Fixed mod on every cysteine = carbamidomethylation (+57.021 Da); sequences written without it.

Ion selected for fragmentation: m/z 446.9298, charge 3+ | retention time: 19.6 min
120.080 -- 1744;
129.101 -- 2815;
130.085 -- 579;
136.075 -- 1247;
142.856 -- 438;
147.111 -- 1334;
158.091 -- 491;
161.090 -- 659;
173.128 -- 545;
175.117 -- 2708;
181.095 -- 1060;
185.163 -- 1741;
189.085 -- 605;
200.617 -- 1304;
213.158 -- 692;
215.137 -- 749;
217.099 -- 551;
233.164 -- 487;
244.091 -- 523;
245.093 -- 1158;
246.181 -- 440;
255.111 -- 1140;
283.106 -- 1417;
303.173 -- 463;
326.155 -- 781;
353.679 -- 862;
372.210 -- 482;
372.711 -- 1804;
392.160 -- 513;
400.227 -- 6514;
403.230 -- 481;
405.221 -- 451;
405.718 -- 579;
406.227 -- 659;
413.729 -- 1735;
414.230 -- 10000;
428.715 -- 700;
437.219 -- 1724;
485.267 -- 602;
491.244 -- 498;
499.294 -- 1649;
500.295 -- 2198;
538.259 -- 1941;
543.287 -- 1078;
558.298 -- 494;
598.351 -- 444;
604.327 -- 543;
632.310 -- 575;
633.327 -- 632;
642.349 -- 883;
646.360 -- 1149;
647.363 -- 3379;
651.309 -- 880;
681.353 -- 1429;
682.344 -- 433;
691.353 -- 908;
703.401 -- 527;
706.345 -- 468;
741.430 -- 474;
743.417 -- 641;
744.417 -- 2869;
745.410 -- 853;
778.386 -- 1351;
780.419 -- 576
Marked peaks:
* 147.111 = y1
* 406.227 = y4
* 543.287 = y5
* 642.349 = y6
* 741.430 = y7
* 485.267 = b5
* 598.351 = b6
* 129.101 = y1-H2O
* 130.085 = y1-NH3
Peptide call: KLGADIVVHSATK 90%
Elemental formula: C59H103N17O18; Matched intensity: 11%; Bonds covered: 6 of 12; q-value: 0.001; Termini: one end was not made by the enzyme

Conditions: Digestion enzyme: trypsin. Mass spectrometer Orbitrap Exploris 480, fragmentation HCD.